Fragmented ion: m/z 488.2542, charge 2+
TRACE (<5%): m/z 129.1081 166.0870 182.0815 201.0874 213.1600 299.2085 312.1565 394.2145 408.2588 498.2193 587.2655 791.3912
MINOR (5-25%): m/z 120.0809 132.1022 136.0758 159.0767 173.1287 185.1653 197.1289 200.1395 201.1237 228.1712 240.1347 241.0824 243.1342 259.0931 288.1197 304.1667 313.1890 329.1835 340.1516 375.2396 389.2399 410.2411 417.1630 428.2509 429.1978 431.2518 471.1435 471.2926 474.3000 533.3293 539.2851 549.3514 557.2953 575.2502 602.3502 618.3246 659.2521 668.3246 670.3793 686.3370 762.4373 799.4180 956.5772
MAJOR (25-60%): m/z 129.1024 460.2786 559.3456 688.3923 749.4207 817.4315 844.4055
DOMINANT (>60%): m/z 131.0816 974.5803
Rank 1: SAEEVAKEL - secure, 99%
Chemical formula: C41H70N10O17
Monoisotopic mass: 974.4920 Da
Share of listed intensity explained: 43%
Bonds covered: 6 of 8
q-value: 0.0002
From protein: Constitutive coactivator of PPAR-gamma-like protein 1 (FAM120A, Q9NZB2)
Taxon: Homo sapiens
Observed mass: 974.494 Da
Interpreted peaks: a2 = 131.0816 | y1 = 132.1022 | b2 = 159.0767 | y2-H2O = 243.1342 | b3 = 288.1197 | VAK internal = 299.2085 | AKE internal = 329.1835 | y3 = 389.2399 | b4 = 417.1630 | EVAK internal = 428.2509 | AEEV internal = 429.1978 | y4 = 460.2786 | b5-H2O = 498.2193 | y5 = 559.3456 | b6 = 587.2655 | y6-H2O = 670.3793 | y6 = 688.3923 | y7-H2O = 799.4180 | y7 = 817.4315 | b8 = 844.4055

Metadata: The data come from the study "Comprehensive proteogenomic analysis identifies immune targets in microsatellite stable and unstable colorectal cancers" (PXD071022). The sample was taken from Homo sapiens. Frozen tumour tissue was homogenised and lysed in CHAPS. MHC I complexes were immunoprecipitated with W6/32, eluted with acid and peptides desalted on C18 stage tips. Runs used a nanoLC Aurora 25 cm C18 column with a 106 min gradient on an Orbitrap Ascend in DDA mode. Sample details: material: primary tumor tissue (colon); clinical group: colorectal adenocarcinoma; extract: HLA class I peptides (W6/32 immunoprecipitation). Enzyme: none (no digestion step). The instrument in this experiment was Orbitrap Ascend.